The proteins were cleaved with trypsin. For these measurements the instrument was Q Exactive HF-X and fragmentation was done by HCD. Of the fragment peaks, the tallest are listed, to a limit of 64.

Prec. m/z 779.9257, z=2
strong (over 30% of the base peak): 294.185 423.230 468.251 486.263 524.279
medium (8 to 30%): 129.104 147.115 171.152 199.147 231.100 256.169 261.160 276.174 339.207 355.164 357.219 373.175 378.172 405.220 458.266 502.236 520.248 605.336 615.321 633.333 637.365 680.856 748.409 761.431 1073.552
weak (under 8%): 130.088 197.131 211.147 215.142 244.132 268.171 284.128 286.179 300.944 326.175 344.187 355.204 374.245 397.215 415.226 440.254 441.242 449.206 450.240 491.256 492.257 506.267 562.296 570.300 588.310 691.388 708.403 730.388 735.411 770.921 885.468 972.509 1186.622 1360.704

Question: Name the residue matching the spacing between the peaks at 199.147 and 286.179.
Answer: The observed gap, 87.032, agrees with the residue mass of serine (S), 87.032.

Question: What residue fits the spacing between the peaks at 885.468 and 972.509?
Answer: The gap equals 87.041 and corresponds to serine (S), which has a residue mass of 87.032.

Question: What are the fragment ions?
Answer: 147.12 -> y1+; 261.16 -> y2+; 374.25 -> y3+; 691.39 -> y6+; 748.41 -> y7+; 885.47 -> y8+; 972.51 -> y9+; 1073.55 -> y10+; 1360.70 -> y13+; 680.86 -> y13++; 730.39 -> y14++; 199.15 -> b2+; 286.18 -> b3+; 129.10 -> y1-H2O+; 130.09 -> y1-NH3+; 244.13 -> y2-NH3+; 357.22 -> y3-NH3+; 268.17 -> b3-H2O+; 355.20 -> b4-H2O+; 397.22 -> b8-H2O++; 171.15 -> a2+; 770.92 -> parent-H2O++

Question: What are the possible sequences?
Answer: VVSSITSHGPGYLNK 0.99

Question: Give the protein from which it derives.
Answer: Formate acetyltransferase (pflB, A0A2X0QM41, Brochothrix thermosphacta), residues 83 to 97 (not unique: other genes encoding it, 1).

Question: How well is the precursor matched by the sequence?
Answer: Against the calculated m/z of 779.9148, the error is +13.9 ppm.